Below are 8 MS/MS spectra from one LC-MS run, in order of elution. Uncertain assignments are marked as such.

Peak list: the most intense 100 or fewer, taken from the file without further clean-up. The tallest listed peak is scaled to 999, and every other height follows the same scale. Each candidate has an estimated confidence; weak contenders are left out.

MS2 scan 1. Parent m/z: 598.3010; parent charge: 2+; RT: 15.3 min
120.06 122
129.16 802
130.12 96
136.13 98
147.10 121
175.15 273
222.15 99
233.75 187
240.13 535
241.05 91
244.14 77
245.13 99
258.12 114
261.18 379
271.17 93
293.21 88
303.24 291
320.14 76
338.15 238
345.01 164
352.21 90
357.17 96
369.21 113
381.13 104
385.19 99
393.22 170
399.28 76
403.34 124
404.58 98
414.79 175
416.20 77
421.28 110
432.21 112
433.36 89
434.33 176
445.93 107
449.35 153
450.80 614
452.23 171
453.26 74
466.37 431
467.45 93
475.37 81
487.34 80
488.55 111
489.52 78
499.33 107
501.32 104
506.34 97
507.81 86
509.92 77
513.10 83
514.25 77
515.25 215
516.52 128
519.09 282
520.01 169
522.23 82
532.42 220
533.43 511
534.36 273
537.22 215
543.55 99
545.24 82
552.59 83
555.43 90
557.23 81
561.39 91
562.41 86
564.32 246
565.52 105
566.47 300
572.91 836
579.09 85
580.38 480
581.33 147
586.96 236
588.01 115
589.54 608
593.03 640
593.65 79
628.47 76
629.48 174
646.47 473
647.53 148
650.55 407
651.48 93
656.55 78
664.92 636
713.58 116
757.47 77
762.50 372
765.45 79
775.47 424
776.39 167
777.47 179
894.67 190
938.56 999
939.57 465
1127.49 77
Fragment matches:
ion	m/z
y1	175.15
y2	303.24
y3	432.21
y4	533.43
y5	646.47
y6	775.47
y7	938.56
b3	421.28
y5-H2O	628.47
y6-H2O	757.47
b2-H2O	240.13
b3-H2O	403.34
a3	393.22
precursor-H2O++	589.54
imm Y	136.13
y5 13C	647.53
y6 13C	776.39
y7 13C	939.57
Possible identities:
#1 EKYEITEQR | confident

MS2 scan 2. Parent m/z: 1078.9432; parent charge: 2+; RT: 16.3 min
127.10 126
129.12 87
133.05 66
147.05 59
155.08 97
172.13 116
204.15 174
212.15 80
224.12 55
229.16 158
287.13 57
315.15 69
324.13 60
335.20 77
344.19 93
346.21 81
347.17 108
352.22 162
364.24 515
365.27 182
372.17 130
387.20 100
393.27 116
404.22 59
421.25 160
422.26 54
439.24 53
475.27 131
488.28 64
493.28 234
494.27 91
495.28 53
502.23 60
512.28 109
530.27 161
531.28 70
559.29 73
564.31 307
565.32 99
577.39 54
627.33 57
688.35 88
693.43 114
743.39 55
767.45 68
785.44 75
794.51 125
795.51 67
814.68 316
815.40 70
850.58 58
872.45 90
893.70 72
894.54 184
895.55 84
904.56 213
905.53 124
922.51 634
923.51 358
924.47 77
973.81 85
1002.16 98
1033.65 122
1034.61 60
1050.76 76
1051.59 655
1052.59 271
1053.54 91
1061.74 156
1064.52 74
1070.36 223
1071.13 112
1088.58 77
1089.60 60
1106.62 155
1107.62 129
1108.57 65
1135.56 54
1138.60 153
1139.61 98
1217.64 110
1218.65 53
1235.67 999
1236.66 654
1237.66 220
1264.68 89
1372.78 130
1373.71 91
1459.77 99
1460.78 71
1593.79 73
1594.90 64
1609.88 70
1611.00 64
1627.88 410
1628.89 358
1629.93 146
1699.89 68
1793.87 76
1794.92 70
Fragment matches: no ion series assigned
Possible identities: unassigned

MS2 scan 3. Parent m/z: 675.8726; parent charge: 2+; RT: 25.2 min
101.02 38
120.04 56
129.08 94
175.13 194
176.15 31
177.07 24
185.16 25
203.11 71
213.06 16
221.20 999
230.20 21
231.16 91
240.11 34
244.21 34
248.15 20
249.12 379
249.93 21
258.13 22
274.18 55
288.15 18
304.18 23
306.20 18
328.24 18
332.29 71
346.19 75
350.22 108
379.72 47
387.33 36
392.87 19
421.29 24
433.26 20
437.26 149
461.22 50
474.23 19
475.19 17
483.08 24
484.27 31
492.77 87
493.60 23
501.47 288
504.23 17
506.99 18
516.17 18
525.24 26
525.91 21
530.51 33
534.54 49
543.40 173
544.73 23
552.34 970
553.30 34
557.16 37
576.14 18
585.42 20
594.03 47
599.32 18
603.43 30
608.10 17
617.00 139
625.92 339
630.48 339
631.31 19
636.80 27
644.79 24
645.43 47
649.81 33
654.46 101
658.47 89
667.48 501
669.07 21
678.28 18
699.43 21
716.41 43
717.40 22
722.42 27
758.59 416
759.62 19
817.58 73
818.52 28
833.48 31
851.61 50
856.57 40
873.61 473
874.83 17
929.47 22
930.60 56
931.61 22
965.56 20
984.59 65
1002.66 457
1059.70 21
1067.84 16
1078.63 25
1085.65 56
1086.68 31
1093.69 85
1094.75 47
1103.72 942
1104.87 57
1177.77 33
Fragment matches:
ion	m/z
y1	175.13
y2	274.18
y7	817.58
y8	930.60
y9	1093.69
b2	258.13
b3	421.29
y6-NH3	699.43
b2-H2O	240.11
b9-H2O	1059.70
a2	230.20
y7 13C	818.52
y8 13C	931.61
y9 13C	1094.75
Possible identities:
#1 EKYLTVQNTVR | leaning

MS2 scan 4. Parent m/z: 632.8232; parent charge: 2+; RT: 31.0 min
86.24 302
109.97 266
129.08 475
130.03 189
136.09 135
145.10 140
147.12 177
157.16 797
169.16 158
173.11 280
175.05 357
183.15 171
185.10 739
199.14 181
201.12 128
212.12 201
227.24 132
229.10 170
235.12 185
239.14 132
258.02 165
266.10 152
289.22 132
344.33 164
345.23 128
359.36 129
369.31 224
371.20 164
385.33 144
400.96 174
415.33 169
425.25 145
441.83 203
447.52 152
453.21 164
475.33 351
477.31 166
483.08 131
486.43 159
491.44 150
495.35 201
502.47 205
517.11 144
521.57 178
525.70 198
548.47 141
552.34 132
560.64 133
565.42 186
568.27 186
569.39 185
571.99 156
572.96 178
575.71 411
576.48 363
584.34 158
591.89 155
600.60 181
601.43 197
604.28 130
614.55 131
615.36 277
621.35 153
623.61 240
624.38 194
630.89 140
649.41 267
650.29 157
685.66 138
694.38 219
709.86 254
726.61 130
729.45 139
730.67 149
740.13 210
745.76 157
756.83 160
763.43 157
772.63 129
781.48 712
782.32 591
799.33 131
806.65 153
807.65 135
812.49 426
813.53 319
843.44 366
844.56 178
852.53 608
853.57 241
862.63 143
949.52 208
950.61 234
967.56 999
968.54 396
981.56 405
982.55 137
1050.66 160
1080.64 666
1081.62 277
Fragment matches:
ion	m/z
y1	175.05
y5	565.42
y6	694.38
y7	781.48
y8	852.53
y9	967.56
y10	1080.64
b2	185.10
y7-H2O	763.43
y9-H2O	949.52
a4	385.33
a2 or y1-H2O	157.16
imm L/I	86.24
y8 13C	853.57
y9 13C	968.54
y10 13C	1081.62
Possible identities:
#1 ALLDASETTSTR | fairly confident

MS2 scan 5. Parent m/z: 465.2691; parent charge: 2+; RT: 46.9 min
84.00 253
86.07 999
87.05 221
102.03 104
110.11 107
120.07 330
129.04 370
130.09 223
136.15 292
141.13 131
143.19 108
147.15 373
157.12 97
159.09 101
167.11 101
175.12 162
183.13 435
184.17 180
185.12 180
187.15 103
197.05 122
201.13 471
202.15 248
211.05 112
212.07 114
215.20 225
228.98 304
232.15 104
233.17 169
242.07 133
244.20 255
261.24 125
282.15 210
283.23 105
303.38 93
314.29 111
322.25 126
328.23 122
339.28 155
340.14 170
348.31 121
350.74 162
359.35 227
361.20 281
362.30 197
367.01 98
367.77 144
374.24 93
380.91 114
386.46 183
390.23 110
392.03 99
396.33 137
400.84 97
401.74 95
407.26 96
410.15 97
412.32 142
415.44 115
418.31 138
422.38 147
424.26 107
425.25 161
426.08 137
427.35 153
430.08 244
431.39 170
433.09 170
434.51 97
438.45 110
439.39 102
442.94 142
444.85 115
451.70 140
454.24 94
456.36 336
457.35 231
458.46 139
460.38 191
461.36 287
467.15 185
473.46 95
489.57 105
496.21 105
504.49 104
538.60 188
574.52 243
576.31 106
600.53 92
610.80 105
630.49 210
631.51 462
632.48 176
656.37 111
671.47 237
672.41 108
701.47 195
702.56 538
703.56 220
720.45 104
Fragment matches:
ion	m/z
y1	147.15
y3	359.35
y6	630.49
y7	701.47
b2	228.98
y1-H2O	129.04
b3-H2O	282.15
a1	102.03
a2	201.13
imm L/I	86.07
Possible identities:
#1 EVAVGDIVK | leaning

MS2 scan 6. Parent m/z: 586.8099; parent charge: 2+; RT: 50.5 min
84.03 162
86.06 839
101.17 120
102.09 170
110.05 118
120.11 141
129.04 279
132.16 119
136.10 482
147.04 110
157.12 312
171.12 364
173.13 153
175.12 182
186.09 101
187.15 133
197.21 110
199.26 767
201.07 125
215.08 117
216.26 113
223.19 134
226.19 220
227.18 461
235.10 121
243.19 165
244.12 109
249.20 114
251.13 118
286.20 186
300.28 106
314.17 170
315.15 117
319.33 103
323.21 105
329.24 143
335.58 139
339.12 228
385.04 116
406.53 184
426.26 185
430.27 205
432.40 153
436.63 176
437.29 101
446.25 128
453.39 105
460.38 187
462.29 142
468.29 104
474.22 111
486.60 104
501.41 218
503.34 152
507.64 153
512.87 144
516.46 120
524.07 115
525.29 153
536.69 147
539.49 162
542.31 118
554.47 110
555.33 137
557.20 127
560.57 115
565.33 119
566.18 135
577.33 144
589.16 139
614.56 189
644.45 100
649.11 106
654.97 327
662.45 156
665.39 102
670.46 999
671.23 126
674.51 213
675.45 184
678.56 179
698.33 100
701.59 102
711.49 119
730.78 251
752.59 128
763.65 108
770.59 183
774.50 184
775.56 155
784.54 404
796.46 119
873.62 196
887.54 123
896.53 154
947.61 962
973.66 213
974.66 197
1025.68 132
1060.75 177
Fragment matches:
ion	m/z
y1	175.12
y3	329.24
y4	430.27
y5	501.41
y6	614.56
y7	774.50
y8	887.54
b2	157.12
b3	286.20
imm L/I	86.06
Possible identities:
#1 GVEIC[Carbamidomethyl]IATPGR | fairly confident

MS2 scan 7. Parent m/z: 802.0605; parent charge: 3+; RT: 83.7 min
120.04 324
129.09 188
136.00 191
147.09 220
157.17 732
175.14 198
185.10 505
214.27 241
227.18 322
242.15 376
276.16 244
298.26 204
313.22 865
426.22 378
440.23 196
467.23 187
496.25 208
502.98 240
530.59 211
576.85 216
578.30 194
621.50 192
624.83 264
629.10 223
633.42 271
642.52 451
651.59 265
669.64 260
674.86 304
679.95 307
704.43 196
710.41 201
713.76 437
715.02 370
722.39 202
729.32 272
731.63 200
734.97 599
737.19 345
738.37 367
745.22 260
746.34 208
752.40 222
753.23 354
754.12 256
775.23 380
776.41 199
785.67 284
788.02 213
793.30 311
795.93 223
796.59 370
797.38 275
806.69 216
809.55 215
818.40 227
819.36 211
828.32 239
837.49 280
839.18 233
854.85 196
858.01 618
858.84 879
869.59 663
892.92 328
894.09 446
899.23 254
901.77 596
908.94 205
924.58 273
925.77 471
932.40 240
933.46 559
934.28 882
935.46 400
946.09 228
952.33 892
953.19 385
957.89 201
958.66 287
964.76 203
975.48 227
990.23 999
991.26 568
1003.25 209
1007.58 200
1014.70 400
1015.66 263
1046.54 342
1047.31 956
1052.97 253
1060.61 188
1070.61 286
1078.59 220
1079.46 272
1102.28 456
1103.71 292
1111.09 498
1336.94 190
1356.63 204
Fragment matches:
ion	m/z
y1	147.09
y2	276.16
y6	775.23
y8	1078.59
y12++	795.93
y13++	869.59
y14++	933.46
y15++	990.23
y16++	1046.54
b2	185.10
b3	313.22
b4	426.22
y1-H2O	129.09
a2	157.17
imm F	120.04
imm Y	136.00
y6 13C	776.41
Possible identities:
#1 ALQLLQM[Oxidation]YYEGRFPC[Carbamidomethyl]LEEK | fairly confident

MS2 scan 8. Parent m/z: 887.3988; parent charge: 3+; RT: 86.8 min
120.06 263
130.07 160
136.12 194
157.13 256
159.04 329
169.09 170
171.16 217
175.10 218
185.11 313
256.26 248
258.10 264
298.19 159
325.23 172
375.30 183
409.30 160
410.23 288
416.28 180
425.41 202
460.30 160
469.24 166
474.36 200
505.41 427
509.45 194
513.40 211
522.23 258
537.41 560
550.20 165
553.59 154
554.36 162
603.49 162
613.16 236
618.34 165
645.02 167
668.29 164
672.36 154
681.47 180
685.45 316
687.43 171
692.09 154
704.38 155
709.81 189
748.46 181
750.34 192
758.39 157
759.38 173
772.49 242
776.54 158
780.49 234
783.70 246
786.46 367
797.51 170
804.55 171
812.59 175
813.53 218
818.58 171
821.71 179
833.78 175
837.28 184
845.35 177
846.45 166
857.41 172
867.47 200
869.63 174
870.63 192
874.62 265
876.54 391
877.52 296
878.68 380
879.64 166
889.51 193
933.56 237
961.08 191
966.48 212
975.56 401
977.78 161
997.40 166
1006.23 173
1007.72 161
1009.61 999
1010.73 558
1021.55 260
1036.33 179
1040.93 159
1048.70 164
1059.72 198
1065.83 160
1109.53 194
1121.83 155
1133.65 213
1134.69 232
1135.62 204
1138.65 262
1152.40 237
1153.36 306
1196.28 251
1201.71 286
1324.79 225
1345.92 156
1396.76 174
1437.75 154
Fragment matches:
ion	m/z
y3	375.30
y4	522.23
y5	685.45
y6	813.53
y8	1009.61
y9	1138.65
y10	1324.79
y13++	783.70
b4	474.36
b5	603.49
b8	966.48
b10	1152.40
y8++ or y4-NH3	505.41
imm F	120.06
imm Y	136.12
imm W	159.04
y8 13C	1010.73
Possible identities:
#1 SEQEEYEAEGIAWEPVQYFNNK | fairly confident

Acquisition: Proteolysis: trypsin. Acquisition instrument: Orbitrap Eclipse. The fragment scans are low resolution (about ±0.5 m/z).